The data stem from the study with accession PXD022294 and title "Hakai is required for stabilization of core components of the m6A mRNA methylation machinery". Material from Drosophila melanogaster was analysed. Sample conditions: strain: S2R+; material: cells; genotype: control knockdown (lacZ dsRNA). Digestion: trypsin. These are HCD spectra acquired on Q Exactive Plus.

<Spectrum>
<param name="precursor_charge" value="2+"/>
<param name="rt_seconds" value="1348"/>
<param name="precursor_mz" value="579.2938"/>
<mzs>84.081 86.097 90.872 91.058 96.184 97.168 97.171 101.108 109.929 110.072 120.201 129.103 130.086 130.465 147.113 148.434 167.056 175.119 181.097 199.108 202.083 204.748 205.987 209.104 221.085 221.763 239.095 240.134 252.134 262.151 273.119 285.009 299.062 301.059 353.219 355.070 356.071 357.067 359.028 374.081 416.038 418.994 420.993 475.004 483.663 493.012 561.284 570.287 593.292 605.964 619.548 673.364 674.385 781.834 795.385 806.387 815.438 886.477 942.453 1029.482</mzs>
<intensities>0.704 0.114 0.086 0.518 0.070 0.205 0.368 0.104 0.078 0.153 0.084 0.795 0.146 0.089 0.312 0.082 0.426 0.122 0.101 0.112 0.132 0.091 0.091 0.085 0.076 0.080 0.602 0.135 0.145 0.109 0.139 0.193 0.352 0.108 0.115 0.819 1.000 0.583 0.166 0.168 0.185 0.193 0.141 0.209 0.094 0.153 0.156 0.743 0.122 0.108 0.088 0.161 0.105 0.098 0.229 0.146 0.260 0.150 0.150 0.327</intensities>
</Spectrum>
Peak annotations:
175.119  y1 +R
262.151  y2 +S
593.292  y5 +TTE
795.385  y7 +TT
942.453  y8 +F
1029.482  y9 +S
199.108  b2-17
101.108  a1
570.287  precursor-18(2+)
84.081  imm(K-17)
Call: KSFTTTTESR
Confidence: strong, 90%
Chemical formula: C48H80N14O19; Calculated monoisotopic mass: 1156.5724 Da; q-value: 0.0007; Taxon: Drosophila melanogaster; Measured neutral mass: 1156.573 Da; Residues the ladder does not order: T6-E8